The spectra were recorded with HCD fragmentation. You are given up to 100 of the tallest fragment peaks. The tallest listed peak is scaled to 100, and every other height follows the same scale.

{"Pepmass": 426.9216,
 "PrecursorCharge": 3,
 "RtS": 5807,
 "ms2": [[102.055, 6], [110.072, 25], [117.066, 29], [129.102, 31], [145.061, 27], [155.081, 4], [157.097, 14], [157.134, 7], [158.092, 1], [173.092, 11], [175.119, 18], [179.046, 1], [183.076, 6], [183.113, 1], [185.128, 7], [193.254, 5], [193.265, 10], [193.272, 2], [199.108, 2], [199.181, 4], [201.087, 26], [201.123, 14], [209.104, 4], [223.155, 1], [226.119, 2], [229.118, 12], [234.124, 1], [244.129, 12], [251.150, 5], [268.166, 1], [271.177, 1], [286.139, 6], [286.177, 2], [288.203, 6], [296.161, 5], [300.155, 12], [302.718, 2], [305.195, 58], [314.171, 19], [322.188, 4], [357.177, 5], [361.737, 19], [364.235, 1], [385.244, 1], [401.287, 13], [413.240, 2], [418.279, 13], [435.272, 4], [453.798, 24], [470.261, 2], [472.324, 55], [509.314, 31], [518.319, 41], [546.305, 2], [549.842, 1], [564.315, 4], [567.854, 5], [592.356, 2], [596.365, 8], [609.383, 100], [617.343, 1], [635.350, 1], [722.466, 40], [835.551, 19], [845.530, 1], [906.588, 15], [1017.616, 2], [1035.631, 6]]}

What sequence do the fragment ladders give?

Precursor m/z 426.9216, charge 3+, neutral mass 1277.743 Da.

y ions read from the C-terminal end; the starting point is water plus a proton (19.018):
y1 175.119: +156.101 = R
y2 288.203: +113.084 = L/I
y3 401.287: +113.084 = L/I
y4 472.324: +71.037 = A
y5 609.383: +137.059 = H
y6 722.466: +113.083 = L/I
y7 835.551: +113.085 = L/I
y8 906.588: +71.037 = A
y9 1035.631: +129.043 = E
Going from the last y ion to the whole peptide (MH+): 243.12 = perhaps D + K, or G + W, or R + S (order unknown)

Stepping through the b ions from the N-terminus, beginning from a proton (1.007):
b2 145.061: +144.054 = perhaps G + S (order unknown)
b3 244.129: +99.068 = V

From these steps alone: [gap 144.054]VEALLHALLR. L stands for leucine or isoleucine, which have the same mass.

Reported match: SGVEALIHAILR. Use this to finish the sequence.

SG accounts for the 144.054 gap (calc. 144.053).
The whole peptide comes to 1277.746 Da, against 1277.743 measured.

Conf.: very strong
Interpreted peaks:
  102.055 imm E
  110.072 imm H
  117.066 a2
  129.102 GV-CO internal
  145.061 b2
  157.097 GV internal
  157.134 AL-CO internal
  158.092 y1-NH3
  173.092 EA-CO internal
  175.119 y1
  183.076 EA-H2O internal
  185.128 AL internal
  201.087 EA internal
  201.123 VE-CO internal
  209.104 HA internal
  223.155 IH-CO internal
  226.119 b3-H2O
  229.118 VE internal
  244.129 b3
  251.150 IH internal
  271.177 y2-NH3
  286.139 GVE internal
  288.203 y2
  296.161 EAL-H2O internal
  300.155 VEA internal
  305.195 y5^2
  314.171 EAL internal
  322.188 IHA internal
  357.177 GVEA internal
  361.737 y6^2
  364.235 LIH internal
  401.287 y3
  413.240 VEAL internal
  418.279 y7^2
  435.272 ALIH internal
  453.798 y8^2
  472.324 y4
  509.314 y9-H2O^2
  518.319 y9^2
  567.854 y10^2
  592.356 y5-NH3
  596.365 y11^2
  609.383 y5
  722.466 y6
  835.551 y7
  906.588 y8
  1017.616 y9-H2O
  1035.631 y9